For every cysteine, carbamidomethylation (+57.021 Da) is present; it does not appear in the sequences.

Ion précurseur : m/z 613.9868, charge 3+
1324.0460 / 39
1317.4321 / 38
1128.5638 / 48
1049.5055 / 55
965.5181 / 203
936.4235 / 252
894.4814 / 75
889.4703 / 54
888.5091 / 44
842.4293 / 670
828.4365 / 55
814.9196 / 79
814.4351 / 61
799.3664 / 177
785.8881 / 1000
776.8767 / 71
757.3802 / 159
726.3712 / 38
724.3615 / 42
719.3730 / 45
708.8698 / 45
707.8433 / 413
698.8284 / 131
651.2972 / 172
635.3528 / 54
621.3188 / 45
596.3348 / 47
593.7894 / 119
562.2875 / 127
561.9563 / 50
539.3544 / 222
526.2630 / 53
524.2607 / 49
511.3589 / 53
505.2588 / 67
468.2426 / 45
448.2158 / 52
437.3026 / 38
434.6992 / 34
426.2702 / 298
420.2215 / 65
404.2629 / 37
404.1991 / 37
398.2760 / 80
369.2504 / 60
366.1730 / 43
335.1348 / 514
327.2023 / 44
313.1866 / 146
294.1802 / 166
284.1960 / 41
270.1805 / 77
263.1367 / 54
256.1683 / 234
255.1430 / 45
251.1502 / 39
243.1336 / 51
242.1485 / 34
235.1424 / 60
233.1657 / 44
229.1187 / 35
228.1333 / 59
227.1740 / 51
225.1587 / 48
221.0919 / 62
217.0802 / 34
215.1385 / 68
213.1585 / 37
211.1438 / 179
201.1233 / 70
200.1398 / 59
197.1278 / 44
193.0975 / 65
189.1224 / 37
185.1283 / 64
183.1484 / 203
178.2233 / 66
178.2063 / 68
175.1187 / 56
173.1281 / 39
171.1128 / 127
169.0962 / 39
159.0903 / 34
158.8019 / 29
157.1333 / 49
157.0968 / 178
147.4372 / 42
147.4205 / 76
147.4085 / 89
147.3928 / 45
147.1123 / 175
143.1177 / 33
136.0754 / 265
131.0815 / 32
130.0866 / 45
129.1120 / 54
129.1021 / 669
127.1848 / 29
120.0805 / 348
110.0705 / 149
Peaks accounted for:
  147.1123 y1 +K
  294.1802 y2 +F
  526.2630 y4 +TM
  799.3664 y7 +GTD
  936.4235 y8 +H
  1049.5055 y9 +L
  593.7894 y10++ +H
  651.2972 y11++ +D
  707.8433 y12++ +L
  757.3802 y13++ +V
  785.8881 y14++ +G
  524.2607 y14+++
  842.4293 y15++ +L
  561.9563 y15+++
  157.0968 b2 +GV
  270.1805 b3 +L
  327.2023 b4 +G
  426.2702 b5 +V
  539.3544 b6 +L
  130.0866 y1-NH3
  698.8284 y12-H2O++
  776.8767 y14-H2O++
  129.1021 a2
  398.2760 a5
  511.3589 a6
  143.1177 LG-CO internal
  171.1128 LG internal
  201.1233 LD-CO internal
  213.1585 VL internal
  217.0802 TD internal
  229.1187 LD internal
  251.1502 HL internal
  366.1730 LDH internal
  369.2504 VLGV internal
  110.0705 H immonium
  120.0805 F immonium
Top candidate: GVLGVLDHLHGTDTMFK (confidence 99%)
PTMs: none
Formula: C82H130N22O24S
Calculated monoisotopic mass: 1838.9349 Da
Precursor error: +2.0 ppm
Explained intensity: 58%
Bonds covered: 12 of 16
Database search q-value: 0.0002
Peptide ends: one end was not made by the enzyme
Stretches of unproven order: G1-V2, G11-D13, T14-M15

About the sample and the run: Experimental condition: run type: standard; material: synthetic tryptic peptide pool. Precursors were fragmented using HCD; instrument: Orbitrap Fusion ETD. These are synthetic peptides, not a digest.